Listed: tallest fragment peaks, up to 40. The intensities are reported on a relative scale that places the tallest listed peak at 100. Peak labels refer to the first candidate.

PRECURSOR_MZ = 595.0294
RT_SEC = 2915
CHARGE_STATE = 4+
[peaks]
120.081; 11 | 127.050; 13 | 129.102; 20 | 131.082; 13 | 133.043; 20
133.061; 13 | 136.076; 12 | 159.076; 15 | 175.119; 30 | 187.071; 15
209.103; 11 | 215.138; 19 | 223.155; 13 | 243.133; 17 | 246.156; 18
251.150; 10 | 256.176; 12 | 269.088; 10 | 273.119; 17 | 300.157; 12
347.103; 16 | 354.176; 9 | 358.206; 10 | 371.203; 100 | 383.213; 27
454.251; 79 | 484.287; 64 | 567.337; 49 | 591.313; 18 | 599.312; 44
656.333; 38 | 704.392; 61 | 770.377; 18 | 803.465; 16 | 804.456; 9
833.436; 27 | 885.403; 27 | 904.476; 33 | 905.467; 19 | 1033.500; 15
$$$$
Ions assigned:
m/z 175.119: y1
m/z 246.156: y2
m/z 383.213: y3
m/z 454.251: y4
m/z 567.337: y5
m/z 704.392: y6
m/z 833.436: y7
m/z 904.476: y8
m/z 256.176: b2
m/z 371.203: b3
m/z 484.287: b4
m/z 599.312: b5
m/z 300.157: b5^2
m/z 656.333: b6
m/z 770.377: b7
m/z 885.403: b8
m/z 120.081: b2-NH3^2
m/z 354.176: b3-NH3
m/z 159.076: internal GE-CO
m/z 187.071: internal GE
m/z 209.103: internal AH
m/z 215.138: internal EL-CO
m/z 223.155: internal HI-CO
m/z 243.133: internal EL
m/z 251.150: internal HI
m/z 347.103: internal C(+57.02)GE
m/z 133.043: immonium C(cam)
Peptide: RVDLN(+0.98)GNDC(+57.02)GELEAEHIAHAR
Reliability: high, 98%
PTMs: deamidation on N5 and carbamidomethylation on C9
Calculated monoisotopic mass: 2376.0877 Da
Matched intensity: 81%
Bond coverage: 15 of 20
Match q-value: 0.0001
Protein's organism: Proteus mirabilis
Residues the ladder does not order: R1-V2, C9-E13

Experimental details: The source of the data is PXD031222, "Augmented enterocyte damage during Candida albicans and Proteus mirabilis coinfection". Organisms in this study: Candida albicans and Proteus mirabilis HI4320. Sample details: strain: HI4320; medium: KBM cell culture medium; treatment: none (unconditioned medium); time: 5 h. The proteins underwent trypsin digestion. The instrument in this experiment was Q Exactive HF.